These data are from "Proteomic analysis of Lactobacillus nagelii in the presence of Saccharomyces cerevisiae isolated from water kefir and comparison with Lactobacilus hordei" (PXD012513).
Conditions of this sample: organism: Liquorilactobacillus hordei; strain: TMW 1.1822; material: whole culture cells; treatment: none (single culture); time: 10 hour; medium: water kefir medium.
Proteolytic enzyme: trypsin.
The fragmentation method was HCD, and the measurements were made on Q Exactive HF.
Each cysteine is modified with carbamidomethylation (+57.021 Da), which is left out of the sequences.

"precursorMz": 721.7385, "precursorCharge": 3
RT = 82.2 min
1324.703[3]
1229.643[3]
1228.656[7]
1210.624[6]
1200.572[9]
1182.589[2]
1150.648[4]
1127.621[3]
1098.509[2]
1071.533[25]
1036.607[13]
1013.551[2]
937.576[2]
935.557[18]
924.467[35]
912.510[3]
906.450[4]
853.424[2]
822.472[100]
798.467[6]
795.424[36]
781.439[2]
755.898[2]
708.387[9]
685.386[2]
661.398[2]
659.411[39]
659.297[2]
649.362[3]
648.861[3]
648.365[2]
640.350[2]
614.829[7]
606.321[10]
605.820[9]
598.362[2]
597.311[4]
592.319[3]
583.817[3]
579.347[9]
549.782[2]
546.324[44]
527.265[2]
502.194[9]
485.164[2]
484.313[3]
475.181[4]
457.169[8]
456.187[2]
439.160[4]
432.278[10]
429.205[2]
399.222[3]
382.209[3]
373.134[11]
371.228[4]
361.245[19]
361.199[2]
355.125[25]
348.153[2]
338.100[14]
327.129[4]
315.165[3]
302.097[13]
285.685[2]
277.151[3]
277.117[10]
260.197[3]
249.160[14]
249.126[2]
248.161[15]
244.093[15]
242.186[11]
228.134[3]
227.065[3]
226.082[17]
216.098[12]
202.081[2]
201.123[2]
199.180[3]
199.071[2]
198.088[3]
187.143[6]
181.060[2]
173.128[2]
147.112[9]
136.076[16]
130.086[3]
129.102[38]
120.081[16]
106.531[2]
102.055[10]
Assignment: LKELNSLNTNTIYIGQTLK
Confidence: 99%
Calculated monoisotopic mass: 2162.1947 Da; Share of listed intensity explained: 50%; Cleavages seen: 16 of 18; Neutral mass: 2162.194 Da
Ion assignments: imm. E = 102.055, y1-H2O = 129.102, y1-NH3 = 130.086, imm. Y = 136.076, y1 = 147.112, internal SL-CO = 173.128, internal NT-H2O = 198.088, internal SL = 201.123, internal NS = 202.081, internal NT = 216.098, internal LN = 228.134, b2 = 242.186, y2 = 260.197, internal LNS = 315.165, y3 = 361.245, b3 = 371.228, b4 = 484.313, y5 = 546.324, b5 = 598.362, b11-H2O^2+ = 605.820, b11-NH3^2+ = 606.321, b11^2+ = 614.829, y6 = 659.411, b6 = 685.386, b7-NH3 = 781.439, b7 = 798.467, y7 = 822.472, b8 = 912.510, y8 = 935.557, b9 = 1013.551, y9 = 1036.607, y10 = 1150.648, b11 = 1228.656, b12-NH3 = 1324.703
Looks chimeric with: ENEFESEFALTK (2+, m/z 722.34): b2 = 244.093, y2 = 248.161, b3 = 373.134, y4 = 432.278, y5 = 579.347, y6 = 708.387, y7 = 795.424, y8 = 924.467, y9 = 1071.533, y10 = 1200.572